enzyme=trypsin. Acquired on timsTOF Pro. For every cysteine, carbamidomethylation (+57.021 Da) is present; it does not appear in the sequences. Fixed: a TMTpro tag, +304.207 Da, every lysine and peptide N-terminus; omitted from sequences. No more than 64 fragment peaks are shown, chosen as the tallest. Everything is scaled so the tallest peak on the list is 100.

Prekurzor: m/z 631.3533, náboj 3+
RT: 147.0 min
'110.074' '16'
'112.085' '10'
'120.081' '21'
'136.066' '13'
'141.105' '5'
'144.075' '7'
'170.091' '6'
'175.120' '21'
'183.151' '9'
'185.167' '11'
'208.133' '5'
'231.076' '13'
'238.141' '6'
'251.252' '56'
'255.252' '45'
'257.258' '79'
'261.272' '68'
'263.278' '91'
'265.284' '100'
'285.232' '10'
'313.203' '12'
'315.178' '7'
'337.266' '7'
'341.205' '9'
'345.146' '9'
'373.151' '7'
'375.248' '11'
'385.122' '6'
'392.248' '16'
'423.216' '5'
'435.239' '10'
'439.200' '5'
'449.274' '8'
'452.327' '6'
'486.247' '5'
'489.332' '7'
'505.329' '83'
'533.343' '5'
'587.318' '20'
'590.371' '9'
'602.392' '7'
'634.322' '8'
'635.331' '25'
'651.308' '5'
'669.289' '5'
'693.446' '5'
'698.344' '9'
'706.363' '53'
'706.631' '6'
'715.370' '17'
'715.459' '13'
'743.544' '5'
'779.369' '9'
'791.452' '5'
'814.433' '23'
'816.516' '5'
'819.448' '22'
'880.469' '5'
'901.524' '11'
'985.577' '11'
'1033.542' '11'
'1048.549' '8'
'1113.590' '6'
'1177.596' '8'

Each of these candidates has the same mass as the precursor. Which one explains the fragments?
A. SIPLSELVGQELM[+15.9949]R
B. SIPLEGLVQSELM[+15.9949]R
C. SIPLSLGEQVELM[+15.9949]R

B - SIPLEGLVQSELM[+15.9949]R. Count of matched b and y ions: 7 for A, 11 for B and 7 for C.

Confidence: 0.99
Explained peaks:
y1 175.12
b1 392.25
y3 435.24
b2 505.33
y5-CH4SO 587.32
b3 602.39
y5 651.31
y6-CH4SO 715.37
b4 715.46
y6 779.37
b6 901.52
y9 1048.55
y10-CH4SO 1113.59
y10 1177.60